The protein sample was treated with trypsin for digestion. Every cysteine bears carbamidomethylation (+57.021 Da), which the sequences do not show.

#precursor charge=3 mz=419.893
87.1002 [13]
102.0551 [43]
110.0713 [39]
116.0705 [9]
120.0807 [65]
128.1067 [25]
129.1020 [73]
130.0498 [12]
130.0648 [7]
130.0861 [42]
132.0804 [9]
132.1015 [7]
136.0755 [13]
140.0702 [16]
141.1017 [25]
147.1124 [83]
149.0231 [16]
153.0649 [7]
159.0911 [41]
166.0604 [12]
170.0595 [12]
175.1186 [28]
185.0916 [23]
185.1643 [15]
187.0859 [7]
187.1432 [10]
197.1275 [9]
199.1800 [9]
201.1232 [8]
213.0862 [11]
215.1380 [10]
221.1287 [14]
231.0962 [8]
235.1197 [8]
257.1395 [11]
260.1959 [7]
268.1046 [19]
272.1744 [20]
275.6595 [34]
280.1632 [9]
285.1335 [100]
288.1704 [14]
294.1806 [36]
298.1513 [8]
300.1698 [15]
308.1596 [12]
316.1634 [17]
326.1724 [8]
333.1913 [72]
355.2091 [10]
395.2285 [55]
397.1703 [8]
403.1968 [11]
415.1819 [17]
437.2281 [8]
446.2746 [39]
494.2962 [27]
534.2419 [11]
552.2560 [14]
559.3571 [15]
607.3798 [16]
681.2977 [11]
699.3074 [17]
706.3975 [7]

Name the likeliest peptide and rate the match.
FHPSTEIIWK
Confidence: 0.99
Competing matches: n/a

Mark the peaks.
| m/z | ion |
|---|---|
| 285.1335 | b2 |
| 147.1124 | y1 |
| 129.1020 | y1-H2O |
| 333.1913 | y2 |
| 120.0807 | imm. F |
| 395.2285 | y6++ |
| 102.0551 | imm. E |
| 130.0861 | y1-NH3 |
| 159.0911 | imm. W |
| 110.0713 | imm. H |
| 446.2746 | y3 |
| 185.0916 | int. PS |
| 272.1744 | int. IW-CO |
| 699.3074 | b6 |
| 316.1634 | y2-NH3 |
| 415.1819 | int. PSTE |
| 300.1698 | int. IW |
| 559.3571 | y4 |
| 552.2560 | b5-H2O |
| 257.1395 | a2 |
| 213.0862 | int. TE-H2O |
| 681.2977 | b6-H2O |
| 235.1197 | int. HP |
| 231.0962 | int. TE |

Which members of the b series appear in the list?
b2 and b6.

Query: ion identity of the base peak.
That peak, m/z 285.1335, is b2: the first 2 residues (FH), charge 1+.